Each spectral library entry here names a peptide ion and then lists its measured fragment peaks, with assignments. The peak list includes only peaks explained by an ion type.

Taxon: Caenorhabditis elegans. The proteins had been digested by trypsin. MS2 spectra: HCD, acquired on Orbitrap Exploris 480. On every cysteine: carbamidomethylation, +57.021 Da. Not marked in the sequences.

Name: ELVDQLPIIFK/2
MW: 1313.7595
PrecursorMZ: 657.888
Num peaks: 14
129.102 22 y1-H2O+
147.112 14 y1+
215.102 24 VD internal
215.138 94 a2+
225.123 21 b2-H2O+
243.132 68 b2+
244.092 23 DQ internal
294.181 34 y2+
407.264 31 y3+
617.400 100 y5+
730.480 19 y6+
858.529 18 y7+
973.564 73 y8+
1072.631 41 y9+
Probability correct: 99%

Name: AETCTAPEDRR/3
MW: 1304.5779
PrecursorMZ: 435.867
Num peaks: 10
166.112 20 y2++
173.091 44 a2+
175.118 41 y1+
201.086 45 b2+
331.219 23 y2+
336.673 33 y5++
372.192 23 y6++
422.717 47 y7++
502.731 54 y8++
553.255 100 y9++
Probability correct: 99%

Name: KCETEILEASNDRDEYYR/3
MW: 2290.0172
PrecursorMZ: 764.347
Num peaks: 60
133.042 7 immonium C(cam)
136.074 4 immonium Y
158.091 2 y1-NH3+
175.118 12 y1+
231.096 2 ET internal
243.132 2 EI internal
262.086 2 CE-CO internal
271.121 5 b2-H2O+
272.103 8 b2-NH3+
289.132 12 b2+
290.079 6 CE internal
321.154 1 y2-NH3+
338.176 1 y2+
344.180 1 TEI internal
373.113 1 CET-H2O internal
391.124 3 CET internal
418.175 5 b3+
451.209 11 y6++
501.245 6 y3+
508.713 2 y7++
519.211 2 b4+
520.168 2 CETE internal
609.263 2 y9++
630.284 13 y4+
644.778 21 y10++
648.258 4 b5+
709.302 10 y11++
721.646 3 y17+++
727.297 2 y5-H2O+
733.349 1 a6+
744.329 2 b6-NH3+
745.315 3 y5+
758.343 10 parent-H2O+++
758.671 43 parent-NH3+++
761.344 7 b6+
822.382 18 y13++
831.370 3 b14++
831.869 4 b14++ isotope
874.425 3 b7+
877.895 2 y14-H2O++
886.905 18 y14++
895.895 3 b15++
901.412 4 y6+
928.418 2 y15-H2O++
928.922 3 y15-NH3++
937.427 38 y15++
977.421 1 b16++
992.945 7 y16-H2O++
1001.949 64 y16++
1058.964 2 b17++
1059.462 3 b17++ isotope
1072.961 4 y17-H2O++
1073.461 12 y17-NH3++
1081.971 100 y17++
1113.446 2 y8-NH3+
1200.488 3 y9-NH3+
1271.518 3 y10-NH3+
1390.607 1 b12+
1400.570 2 y11-NH3+
1513.642 2 y12-NH3+
Probability correct: 99%

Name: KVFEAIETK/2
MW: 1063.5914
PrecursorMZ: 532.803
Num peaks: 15
120.080 7 immonium F
129.102 100 y1-H2O+
130.086 5 y1-NH3+
147.112 14 y1+
228.169 7 b2+
248.161 17 y2+
359.192 5 y3-H2O+
377.199 6 y3+
504.280 4 b4+
524.291 6 parent-NH3++
561.320 8 y5+
690.361 4 y6+
817.449 6 b7+
837.432 39 y7+
936.501 19 y8+
Probability correct: 99%

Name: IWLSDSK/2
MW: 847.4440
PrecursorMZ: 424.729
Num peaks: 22
129.102 16 y1-H2O+
130.085 4 y1-NH3+
147.112 9 y1+
159.090 19 immonium W
173.128 4 LS-CO internal
201.123 4 LS internal
203.065 2 SD internal
216.134 5 y2-H2O+
234.144 55 y2+
272.174 46 a2+
300.169 34 b2+
316.146 3 LSD internal
331.162 2 y3-H2O+
349.171 15 y3+
359.672 6 y6-NH3++
403.180 4 LSDS internal
436.201 38 y4+
502.230 3 WLSD internal
531.274 9 y5-H2O+
549.285 100 y5+
717.353 3 y6-H2O+
735.364 79 y6+
Probability correct: 99%